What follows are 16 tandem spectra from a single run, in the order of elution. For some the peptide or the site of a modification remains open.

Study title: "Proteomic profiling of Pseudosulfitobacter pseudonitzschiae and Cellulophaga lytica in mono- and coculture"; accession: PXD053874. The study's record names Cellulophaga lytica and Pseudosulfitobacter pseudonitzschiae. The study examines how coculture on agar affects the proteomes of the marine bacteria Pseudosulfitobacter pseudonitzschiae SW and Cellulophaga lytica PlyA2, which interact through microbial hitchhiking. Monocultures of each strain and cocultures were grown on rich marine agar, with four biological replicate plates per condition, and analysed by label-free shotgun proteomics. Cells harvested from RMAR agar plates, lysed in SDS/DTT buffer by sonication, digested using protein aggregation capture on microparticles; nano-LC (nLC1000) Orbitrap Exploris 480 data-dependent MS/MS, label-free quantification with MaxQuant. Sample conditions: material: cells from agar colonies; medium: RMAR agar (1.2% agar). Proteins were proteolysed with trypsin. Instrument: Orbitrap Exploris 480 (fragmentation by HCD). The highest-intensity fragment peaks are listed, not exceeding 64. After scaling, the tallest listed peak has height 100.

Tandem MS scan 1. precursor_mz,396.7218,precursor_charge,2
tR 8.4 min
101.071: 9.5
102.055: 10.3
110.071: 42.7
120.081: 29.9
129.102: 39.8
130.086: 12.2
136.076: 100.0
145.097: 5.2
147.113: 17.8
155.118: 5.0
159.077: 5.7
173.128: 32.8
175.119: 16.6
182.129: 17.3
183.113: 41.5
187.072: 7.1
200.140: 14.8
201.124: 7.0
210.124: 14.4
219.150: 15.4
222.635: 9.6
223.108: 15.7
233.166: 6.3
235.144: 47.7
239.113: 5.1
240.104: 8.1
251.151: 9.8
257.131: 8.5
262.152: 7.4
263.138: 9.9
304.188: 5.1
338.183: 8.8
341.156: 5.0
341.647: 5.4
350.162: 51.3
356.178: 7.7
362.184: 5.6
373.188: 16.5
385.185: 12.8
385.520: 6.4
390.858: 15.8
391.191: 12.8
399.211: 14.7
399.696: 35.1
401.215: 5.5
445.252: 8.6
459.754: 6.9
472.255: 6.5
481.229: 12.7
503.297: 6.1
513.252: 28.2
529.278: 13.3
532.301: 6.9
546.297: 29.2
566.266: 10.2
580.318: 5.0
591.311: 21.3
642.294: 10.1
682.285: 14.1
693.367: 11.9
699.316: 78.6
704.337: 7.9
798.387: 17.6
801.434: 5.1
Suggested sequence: VFTQAAR 70%
Fragment annotation:
101.071,imm(Q)
120.081,imm(F)
175.119,y1
219.150,a2
338.183,y6-H2O++
445.252,y4
529.278,b5-H2O
546.297,y5
693.367,y6

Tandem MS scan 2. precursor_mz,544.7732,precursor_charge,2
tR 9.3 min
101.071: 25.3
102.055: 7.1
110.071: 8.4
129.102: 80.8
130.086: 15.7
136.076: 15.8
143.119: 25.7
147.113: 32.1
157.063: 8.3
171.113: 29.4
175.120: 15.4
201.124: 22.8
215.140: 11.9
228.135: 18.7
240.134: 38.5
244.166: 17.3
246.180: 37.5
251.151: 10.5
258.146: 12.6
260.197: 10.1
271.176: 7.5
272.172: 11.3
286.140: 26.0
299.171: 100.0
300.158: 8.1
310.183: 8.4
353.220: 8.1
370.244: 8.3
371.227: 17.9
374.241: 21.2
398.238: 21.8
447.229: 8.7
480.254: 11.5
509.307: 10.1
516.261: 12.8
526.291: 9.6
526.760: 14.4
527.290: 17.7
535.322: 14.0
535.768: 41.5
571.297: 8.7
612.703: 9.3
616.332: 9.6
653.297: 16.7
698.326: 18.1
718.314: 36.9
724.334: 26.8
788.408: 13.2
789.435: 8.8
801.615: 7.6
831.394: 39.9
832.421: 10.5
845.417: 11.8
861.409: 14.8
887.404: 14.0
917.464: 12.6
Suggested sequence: EKIGDDHFK 75%
Fragment annotation:
102.055,a1
110.071,imm(H)
129.102,y1-H2O
130.086,y1-NH3
147.113,y1
240.134,b2-H2O
258.146,b2
286.140,int. IGD
353.220,b3-H2O
371.227,b3
480.254,y8++
535.768,parent-H2O++
718.314,y6
831.394,y7

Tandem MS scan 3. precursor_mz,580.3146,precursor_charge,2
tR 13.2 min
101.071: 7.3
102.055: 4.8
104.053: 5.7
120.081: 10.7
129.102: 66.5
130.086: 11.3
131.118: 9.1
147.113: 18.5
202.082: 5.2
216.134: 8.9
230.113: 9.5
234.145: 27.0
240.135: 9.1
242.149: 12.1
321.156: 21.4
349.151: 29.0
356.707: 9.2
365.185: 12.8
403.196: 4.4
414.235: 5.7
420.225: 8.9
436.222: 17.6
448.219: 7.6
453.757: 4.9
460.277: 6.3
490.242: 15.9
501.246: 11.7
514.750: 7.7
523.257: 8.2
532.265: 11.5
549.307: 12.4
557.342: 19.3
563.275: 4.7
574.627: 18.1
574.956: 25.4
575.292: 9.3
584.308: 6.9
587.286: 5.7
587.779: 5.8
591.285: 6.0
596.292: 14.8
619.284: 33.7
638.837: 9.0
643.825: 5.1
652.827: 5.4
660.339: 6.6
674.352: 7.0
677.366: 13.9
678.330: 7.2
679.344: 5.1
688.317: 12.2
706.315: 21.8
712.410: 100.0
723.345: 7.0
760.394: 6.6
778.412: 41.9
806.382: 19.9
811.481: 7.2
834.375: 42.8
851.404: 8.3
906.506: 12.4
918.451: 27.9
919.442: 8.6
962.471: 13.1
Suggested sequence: SGGFVPGTRPGK 60%
Fragment annotation:
120.081,imm(F)
129.102,y1-H2O
130.086,y1-NH3
147.113,y1
202.082,b3
321.156,a4
349.151,b4
356.707,y7++
420.225,a5
448.219,b5
712.410,y7
811.481,y8
Further peaks fit a co-eluting peptide: RFGEESQKTQIAMSK/3 at m/z 580.63, with y2 234.145, y3 365.185, y4 436.222, b4 490.242, y5 549.307, b5 619.284, y6 677.366, b6 706.315, y7 778.412, b7 834.375, y8 906.506, b8 962.471

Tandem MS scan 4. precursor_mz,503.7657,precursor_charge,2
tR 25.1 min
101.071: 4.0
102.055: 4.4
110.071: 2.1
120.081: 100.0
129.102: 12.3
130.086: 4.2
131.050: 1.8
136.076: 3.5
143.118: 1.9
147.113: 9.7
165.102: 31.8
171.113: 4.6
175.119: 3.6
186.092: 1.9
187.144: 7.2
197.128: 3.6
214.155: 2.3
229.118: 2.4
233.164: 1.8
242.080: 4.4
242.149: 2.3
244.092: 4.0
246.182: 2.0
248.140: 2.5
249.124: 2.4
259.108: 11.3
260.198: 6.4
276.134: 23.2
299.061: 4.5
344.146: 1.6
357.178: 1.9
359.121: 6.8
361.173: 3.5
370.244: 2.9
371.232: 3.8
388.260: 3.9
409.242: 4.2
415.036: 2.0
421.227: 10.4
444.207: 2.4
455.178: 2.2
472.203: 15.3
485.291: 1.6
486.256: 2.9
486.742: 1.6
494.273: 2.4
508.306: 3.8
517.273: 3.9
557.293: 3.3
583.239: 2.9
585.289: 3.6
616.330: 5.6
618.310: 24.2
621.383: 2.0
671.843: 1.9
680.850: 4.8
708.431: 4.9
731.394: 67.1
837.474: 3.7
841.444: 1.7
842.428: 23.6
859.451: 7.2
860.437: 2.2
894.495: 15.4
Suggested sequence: FQIDDQIK 95%
Precursor error: +3.7 ppm
Fragment annotation:
101.071,imm(Q)
120.081,imm(F)
129.102,y1-H2O
130.086,y1-NH3
147.113,y1
214.155,int. QI-CO
229.118,int. ID
242.149,int. QI
244.092,int. DQ
248.140,a2
259.108,b2-NH3
260.198,y2
276.134,b2
344.146,int. IDD
357.178,int. QID
359.121,int. DDQ
370.244,y3-H2O
371.232,y3-NH3
388.260,y3
421.227,y7-H2O++
472.203,int. QIDD
486.256,y4-NH3
618.310,y5
731.394,y6
841.444,y7-H2O
842.428,y7-NH3
859.451,y7

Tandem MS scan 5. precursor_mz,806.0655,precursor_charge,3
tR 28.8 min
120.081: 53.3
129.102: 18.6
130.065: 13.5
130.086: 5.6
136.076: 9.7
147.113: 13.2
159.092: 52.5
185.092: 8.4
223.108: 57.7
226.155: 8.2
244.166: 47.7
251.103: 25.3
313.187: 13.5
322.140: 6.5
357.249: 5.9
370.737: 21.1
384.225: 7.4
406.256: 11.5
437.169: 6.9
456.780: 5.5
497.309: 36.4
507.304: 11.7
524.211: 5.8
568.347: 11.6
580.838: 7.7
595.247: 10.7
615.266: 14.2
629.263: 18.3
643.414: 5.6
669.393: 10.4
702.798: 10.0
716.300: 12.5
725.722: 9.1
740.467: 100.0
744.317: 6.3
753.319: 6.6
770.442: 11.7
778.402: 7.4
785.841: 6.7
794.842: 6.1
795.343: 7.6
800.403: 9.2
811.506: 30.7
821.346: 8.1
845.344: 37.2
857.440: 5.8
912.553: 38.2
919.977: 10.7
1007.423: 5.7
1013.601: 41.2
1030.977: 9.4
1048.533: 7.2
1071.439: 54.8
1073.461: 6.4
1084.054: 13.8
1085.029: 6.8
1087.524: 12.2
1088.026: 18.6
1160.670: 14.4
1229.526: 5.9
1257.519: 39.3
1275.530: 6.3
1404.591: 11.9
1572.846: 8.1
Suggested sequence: TEEERLVSFEEDSKTYNLVK 60%
Fragment annotation:
120.081,imm(F)
129.102,y1-H2O
130.086,y1-NH3
136.076,imm(Y)
147.113,y1
800.403,parent-NH3+++
857.440,b7
1085.029,y18-NH3++

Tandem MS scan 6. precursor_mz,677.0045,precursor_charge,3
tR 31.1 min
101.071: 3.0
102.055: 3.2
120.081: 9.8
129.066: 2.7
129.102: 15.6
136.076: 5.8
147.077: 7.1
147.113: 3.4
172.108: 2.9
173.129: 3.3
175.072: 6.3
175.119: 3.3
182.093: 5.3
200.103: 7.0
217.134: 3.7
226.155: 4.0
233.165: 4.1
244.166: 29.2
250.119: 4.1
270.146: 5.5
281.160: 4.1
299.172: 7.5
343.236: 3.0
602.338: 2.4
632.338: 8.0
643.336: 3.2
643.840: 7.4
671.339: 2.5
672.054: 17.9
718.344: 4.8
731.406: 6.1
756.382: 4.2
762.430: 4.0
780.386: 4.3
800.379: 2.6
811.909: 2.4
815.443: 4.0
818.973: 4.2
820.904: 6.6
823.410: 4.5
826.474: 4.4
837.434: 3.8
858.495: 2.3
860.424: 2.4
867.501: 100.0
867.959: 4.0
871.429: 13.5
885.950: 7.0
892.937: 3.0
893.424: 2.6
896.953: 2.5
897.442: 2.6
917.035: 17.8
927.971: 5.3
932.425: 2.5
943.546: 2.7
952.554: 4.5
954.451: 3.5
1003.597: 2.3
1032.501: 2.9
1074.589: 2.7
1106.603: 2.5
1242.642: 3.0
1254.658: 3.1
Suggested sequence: no peptide assigned

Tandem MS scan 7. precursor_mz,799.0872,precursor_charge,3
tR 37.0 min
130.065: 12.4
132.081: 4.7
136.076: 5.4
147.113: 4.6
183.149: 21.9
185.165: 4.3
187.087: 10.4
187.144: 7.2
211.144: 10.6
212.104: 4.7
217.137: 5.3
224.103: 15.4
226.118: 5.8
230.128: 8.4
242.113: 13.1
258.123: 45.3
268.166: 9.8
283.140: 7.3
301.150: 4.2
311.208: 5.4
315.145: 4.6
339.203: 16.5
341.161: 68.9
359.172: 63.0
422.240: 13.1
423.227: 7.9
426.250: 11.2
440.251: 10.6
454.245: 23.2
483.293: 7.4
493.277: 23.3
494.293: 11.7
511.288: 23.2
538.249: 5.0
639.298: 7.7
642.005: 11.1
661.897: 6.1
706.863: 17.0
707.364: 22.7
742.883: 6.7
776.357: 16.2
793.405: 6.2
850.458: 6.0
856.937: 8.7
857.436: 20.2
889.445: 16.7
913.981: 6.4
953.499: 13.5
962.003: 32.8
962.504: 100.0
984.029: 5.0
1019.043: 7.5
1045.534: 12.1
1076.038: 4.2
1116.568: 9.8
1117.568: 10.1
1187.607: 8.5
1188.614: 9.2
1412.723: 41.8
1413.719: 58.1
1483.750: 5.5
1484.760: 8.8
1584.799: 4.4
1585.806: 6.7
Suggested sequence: AWTIPIGATAPQAAGVIHTDFEK selected as M+1 90%
Fragment annotation:
147.113,y1
183.149,int. IP-CO
211.144,int. IP
226.118,int. PQ
230.128,a2
258.123,b2
268.166,int. PIG
301.150,int. GATA
339.203,int. PIGA
341.161,b3-H2O
359.172,b3
423.227,y3
440.251,int. PIGAT
454.245,b4-H2O
511.288,int. PIGATA
538.249,y4
639.298,y5
706.863,y13++
707.364,y13++ M+1
776.357,y6
856.937,y17++
857.436,y17++ M+1
889.445,y7
953.499,y19-NH3++
962.003,y19++
962.504,y19++ M+1
1045.534,y9
1116.568,y10
1117.568,y10 M+1
1187.607,y11
1188.614,y11 M+1
1412.723,y13
1413.719,y13 M+1
1483.750,y14
1484.760,y14 M+1
1584.799,y15
1585.806,y15 M+1

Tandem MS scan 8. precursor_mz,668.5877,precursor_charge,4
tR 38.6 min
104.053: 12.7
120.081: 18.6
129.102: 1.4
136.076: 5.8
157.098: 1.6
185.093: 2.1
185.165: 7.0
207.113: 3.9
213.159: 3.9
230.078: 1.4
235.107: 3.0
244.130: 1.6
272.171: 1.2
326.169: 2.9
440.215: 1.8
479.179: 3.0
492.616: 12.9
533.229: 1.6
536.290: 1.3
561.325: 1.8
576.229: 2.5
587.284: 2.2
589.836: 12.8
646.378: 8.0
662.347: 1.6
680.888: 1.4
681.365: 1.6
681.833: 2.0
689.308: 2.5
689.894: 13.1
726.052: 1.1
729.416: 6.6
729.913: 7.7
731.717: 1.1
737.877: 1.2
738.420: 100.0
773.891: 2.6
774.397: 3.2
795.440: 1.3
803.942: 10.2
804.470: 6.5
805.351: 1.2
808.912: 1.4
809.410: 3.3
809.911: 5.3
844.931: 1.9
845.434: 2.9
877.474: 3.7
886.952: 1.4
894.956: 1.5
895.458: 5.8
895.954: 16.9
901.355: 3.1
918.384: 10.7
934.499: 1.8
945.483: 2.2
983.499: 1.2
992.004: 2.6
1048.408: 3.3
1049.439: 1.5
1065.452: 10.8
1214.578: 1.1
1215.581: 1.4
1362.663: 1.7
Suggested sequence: unidentified

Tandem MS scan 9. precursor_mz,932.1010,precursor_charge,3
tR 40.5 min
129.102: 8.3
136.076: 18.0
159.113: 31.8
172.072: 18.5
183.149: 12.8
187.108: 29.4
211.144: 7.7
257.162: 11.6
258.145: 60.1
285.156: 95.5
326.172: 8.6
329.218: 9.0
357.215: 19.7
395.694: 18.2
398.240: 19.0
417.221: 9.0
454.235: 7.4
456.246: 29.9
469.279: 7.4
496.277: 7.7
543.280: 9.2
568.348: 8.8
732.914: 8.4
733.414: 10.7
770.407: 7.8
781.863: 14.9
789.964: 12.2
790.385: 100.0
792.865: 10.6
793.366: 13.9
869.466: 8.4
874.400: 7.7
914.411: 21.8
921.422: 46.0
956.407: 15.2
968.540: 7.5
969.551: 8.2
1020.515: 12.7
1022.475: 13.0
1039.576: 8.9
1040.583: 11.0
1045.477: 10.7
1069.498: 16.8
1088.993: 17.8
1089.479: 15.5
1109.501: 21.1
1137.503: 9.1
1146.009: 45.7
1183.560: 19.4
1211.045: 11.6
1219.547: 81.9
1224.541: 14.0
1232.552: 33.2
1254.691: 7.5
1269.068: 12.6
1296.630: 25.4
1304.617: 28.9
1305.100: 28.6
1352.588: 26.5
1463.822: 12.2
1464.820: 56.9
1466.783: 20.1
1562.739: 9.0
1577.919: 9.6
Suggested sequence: unassigned

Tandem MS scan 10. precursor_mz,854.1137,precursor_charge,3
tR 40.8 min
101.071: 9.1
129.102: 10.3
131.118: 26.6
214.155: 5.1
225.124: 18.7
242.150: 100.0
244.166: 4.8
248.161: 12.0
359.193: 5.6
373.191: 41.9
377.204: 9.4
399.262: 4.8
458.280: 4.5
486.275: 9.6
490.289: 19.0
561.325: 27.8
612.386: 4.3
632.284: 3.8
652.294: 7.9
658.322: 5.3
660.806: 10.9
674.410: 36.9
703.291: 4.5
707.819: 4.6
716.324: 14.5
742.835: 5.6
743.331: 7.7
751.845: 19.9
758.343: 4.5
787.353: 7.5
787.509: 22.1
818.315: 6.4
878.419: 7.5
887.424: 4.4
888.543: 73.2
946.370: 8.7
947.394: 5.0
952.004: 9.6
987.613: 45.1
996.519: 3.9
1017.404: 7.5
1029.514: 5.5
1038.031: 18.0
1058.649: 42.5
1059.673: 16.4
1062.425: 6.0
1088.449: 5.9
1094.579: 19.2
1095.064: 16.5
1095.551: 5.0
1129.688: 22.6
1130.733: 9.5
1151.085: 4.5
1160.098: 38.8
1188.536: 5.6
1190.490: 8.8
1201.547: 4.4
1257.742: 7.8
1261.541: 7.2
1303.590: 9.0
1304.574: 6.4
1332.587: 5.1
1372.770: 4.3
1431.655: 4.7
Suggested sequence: none found

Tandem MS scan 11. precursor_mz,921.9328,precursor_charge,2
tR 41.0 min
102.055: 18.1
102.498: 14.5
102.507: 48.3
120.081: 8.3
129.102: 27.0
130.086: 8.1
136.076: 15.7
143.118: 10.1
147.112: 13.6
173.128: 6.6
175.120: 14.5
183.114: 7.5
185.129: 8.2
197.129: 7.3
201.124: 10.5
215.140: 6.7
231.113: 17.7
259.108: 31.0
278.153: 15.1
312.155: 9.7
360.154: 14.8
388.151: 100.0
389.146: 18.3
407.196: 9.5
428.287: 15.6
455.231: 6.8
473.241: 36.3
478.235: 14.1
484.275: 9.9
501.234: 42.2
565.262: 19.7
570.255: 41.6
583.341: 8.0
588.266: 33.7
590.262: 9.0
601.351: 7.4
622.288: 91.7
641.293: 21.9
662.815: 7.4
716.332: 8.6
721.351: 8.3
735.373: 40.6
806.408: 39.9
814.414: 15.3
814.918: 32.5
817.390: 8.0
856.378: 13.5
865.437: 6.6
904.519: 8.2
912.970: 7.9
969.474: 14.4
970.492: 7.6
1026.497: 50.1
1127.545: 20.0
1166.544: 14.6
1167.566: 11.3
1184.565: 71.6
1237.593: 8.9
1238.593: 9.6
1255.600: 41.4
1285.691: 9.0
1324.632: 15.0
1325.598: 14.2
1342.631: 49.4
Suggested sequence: not identified

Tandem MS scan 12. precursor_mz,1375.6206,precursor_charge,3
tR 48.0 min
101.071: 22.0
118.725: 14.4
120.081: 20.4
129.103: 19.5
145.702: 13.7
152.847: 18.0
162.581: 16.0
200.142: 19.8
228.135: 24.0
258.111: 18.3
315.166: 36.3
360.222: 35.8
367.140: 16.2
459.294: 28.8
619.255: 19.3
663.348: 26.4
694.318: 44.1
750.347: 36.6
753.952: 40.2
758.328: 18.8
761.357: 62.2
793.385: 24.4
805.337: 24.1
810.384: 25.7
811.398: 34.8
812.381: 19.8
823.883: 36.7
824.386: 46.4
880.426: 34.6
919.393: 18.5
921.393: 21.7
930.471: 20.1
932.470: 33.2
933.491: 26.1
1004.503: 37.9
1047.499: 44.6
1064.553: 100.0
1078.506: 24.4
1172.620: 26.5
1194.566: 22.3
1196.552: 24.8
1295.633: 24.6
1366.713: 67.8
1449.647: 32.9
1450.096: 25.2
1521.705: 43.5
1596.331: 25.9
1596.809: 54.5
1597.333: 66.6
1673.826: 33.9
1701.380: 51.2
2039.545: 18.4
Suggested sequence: unassigned

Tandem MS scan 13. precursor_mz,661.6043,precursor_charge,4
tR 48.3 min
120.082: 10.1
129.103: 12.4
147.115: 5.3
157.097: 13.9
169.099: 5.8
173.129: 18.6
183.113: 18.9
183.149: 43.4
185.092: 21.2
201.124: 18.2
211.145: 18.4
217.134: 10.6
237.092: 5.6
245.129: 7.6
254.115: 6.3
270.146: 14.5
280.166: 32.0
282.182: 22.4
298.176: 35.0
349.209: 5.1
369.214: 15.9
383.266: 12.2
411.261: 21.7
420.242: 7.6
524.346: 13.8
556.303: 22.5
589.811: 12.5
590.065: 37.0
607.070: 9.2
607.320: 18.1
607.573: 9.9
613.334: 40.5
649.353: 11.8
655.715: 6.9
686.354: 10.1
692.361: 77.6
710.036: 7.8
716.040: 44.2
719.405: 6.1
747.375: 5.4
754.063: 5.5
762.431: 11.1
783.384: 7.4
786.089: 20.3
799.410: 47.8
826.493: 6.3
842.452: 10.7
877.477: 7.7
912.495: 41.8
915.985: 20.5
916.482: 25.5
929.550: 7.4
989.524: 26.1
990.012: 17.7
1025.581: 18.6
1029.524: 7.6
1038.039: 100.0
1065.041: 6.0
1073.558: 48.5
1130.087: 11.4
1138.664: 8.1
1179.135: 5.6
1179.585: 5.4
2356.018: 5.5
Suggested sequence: LASP[+15.9949]IAPFFMDRLYKDLTQATTK 90%
Precursor error: +3.9 ppm
Fragment annotation:
120.082,imm(F)
129.103,y1-H2O
147.115,y1
282.182,int. IAP
298.176,int. P[+15.9949]IA
349.209,y3
420.242,y4
649.353,y6
692.361,y17+++
716.040,y18+++
719.405,y12++
762.431,y7
799.410,b21+++
842.452,y14++
877.477,y8
915.985,y15++
916.482,y15++ M+1
989.524,y16++
1029.524,y17-NH3++
1038.039,y17++
1065.041,y18-NH3++
1073.558,y18++
1130.087,y19++

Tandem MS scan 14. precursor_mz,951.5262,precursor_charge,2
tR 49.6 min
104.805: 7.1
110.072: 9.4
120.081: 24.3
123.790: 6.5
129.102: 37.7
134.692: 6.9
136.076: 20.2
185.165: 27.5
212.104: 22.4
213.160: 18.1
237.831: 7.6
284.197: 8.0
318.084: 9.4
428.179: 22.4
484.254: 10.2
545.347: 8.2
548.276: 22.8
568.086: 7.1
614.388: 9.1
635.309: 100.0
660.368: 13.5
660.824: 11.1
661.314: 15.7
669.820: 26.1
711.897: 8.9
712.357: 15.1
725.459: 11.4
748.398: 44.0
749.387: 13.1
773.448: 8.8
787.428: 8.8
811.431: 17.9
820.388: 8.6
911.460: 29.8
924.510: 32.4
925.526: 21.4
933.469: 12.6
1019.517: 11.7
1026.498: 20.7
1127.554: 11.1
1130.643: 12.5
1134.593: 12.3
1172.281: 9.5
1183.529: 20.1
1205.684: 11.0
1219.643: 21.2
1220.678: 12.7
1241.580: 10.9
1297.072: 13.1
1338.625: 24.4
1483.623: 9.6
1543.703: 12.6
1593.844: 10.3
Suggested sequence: no confident match

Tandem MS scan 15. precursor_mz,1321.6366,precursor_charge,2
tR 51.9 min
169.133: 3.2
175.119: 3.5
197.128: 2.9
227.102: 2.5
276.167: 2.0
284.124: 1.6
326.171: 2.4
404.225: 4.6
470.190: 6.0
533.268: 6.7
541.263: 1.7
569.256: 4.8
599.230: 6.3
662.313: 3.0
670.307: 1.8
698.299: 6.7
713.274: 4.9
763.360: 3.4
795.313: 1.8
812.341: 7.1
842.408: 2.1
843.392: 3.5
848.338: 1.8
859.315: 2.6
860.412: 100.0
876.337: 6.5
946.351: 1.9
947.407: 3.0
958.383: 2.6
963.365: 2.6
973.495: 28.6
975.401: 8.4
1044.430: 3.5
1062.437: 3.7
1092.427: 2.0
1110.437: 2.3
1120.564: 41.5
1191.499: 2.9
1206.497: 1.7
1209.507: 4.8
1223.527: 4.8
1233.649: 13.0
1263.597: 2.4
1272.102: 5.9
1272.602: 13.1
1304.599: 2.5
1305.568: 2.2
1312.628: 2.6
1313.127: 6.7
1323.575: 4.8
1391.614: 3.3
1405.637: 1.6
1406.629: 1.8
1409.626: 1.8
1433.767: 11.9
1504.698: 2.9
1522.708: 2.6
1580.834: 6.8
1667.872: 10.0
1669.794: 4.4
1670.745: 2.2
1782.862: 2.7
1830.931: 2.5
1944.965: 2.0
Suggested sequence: [+42.0106]-M[+15.9949]SGRAEDAVSEAKQVMSDLAGYLR 25%
Fragment annotation:
175.119,y1
859.315,b8-NH3
876.337,b8
958.383,b9-NH3
975.401,b9
1044.430,b10-H2O
1062.437,b10
1191.499,b11
1312.628,parent-H2O++
1313.127,parent-NH3++
1433.767,y13-H2O
1580.834,y14
1667.872,y15

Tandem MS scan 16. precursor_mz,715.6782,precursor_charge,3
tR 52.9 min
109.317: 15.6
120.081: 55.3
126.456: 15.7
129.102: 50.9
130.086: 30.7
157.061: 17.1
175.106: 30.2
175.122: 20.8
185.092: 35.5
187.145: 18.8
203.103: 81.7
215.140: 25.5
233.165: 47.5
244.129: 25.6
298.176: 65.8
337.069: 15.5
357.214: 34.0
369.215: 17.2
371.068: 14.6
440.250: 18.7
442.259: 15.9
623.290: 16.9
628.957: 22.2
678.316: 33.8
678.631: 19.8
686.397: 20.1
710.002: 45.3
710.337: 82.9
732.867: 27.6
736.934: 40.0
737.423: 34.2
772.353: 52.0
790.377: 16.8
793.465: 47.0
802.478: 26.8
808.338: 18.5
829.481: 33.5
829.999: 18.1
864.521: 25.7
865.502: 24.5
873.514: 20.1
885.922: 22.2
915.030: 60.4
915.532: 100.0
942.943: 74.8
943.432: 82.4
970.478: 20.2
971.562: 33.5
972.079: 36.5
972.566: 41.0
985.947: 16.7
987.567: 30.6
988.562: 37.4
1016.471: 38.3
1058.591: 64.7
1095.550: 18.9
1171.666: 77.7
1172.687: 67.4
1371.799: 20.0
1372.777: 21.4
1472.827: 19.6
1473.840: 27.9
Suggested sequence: no confident match